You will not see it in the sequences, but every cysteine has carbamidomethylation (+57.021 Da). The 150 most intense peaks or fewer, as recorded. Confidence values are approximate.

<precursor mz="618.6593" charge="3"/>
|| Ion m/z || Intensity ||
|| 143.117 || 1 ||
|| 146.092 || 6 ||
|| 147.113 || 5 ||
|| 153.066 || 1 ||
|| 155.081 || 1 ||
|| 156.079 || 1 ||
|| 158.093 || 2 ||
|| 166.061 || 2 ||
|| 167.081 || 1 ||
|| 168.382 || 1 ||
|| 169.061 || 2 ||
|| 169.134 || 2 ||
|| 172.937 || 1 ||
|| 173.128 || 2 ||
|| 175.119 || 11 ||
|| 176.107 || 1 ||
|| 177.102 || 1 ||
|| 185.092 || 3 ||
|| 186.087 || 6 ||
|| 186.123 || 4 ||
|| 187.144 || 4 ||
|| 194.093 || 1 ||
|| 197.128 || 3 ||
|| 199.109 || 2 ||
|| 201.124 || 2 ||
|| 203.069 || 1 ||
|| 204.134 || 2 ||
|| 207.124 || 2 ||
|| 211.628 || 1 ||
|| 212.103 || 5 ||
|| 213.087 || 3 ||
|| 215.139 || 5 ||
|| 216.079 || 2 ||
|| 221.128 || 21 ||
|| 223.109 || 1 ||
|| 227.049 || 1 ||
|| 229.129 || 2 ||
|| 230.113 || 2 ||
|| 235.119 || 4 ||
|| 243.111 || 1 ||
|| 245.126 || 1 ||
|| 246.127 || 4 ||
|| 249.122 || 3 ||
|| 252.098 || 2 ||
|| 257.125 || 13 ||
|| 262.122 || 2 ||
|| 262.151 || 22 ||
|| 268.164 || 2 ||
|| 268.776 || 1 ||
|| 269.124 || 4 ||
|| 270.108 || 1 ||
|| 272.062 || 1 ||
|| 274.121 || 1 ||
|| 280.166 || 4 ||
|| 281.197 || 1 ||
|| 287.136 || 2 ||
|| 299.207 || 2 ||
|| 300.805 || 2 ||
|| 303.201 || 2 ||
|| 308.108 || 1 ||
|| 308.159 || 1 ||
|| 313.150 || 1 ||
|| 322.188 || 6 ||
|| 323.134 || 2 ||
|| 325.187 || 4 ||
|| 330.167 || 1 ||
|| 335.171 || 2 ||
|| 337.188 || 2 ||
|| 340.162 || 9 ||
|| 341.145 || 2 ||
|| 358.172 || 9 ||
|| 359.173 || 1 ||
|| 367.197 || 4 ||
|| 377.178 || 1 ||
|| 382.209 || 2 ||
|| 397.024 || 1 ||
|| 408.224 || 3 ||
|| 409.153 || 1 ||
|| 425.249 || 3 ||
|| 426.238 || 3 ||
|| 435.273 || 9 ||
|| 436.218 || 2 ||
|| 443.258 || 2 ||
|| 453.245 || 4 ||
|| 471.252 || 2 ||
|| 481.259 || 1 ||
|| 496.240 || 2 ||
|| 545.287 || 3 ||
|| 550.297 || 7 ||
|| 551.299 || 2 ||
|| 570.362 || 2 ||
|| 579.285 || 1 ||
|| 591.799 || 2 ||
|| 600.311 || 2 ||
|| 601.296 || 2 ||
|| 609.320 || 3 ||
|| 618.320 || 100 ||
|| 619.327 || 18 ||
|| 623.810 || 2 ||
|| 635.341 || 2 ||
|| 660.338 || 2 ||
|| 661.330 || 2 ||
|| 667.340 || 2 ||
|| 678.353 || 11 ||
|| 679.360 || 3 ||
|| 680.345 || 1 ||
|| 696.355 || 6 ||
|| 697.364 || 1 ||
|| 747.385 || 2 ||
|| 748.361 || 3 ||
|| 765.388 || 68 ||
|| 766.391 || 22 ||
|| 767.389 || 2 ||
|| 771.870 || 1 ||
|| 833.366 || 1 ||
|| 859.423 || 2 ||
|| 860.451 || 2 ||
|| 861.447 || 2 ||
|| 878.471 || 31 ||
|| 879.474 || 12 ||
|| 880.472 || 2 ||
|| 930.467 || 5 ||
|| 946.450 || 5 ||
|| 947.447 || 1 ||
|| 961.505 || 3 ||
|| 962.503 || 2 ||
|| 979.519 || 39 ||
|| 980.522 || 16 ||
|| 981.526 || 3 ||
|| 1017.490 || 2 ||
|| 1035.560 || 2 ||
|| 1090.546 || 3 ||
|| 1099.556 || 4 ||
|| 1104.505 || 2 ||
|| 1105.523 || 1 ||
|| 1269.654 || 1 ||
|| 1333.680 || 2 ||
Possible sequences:
1) GKLPGPTVSASYSLEYGK, probability 90%
Elemental formula: C84H132N20O27; Error: -0.5 ppm; Share of listed intensity explained: 7%; Order not fixed by the main ion series: G1-K2, P4-S9
Peak identities: 147.113 y1 +K | 204.134 y2 +G | 367.197 y3 +Y | 496.240 y4 +E | 609.320 y5 +L | 696.355 y6 +S | 859.423 y7 +Y | 946.450 y8 +S | 1017.490 y9 +A | 186.123 b2 +GK | 299.207 b3 +L | 281.197 b3-H2O | 435.273 b5-H2O | 697.364 y6 M+1 | 947.447 y8 M+1
Further peaks fit a co-eluting peptide: AGQTLSQDLFR/2 at m/z 618.32, with 175.119 y1 | 257.125 b3 | 322.188 y2 | 358.172 b4 | 471.252 b5 | 550.297 y4 | 678.353 y5 | 765.388 y6 | 878.471 y7 | 979.519 y8

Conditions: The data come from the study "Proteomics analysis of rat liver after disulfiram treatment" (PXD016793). Organism: Rattus norvegicus. Sample details: strain: Sprague-Dawley; material: liver; treatment: disulfiram; dose: 100 mg/kg body weight; medium: standard diet; time: 12 weeks. The proteins were cleaved with trypsin. Measured on Q Exactive (HCD).